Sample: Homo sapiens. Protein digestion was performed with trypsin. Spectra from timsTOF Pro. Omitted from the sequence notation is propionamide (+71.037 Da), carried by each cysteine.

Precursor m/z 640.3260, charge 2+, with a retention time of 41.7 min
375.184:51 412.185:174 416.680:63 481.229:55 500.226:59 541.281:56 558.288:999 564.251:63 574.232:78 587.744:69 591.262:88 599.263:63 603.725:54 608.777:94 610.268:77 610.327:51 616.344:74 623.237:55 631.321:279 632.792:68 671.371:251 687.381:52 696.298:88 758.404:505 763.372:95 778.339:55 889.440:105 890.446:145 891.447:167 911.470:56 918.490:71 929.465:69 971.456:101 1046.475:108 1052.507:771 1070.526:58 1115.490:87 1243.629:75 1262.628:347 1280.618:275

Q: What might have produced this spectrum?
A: QVYMSLPQGEK - firm, 99%

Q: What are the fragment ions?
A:
y(5)	558.288
y(6) +L	671.371
y(7) +S	758.404
y(8) +M	889.440
y(9) +Y	1052.507
b(5)-H2O	591.262
prec-H2O++	631.321
int PQGE	412.185

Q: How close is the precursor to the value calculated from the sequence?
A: The m/z calculates to 640.3212, so the error is +7.5 ppm.

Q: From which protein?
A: Glutamine synthetase (GLUL, P15104), residues 15 to 25.

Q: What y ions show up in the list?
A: y5, y6, y7, y8 and y9.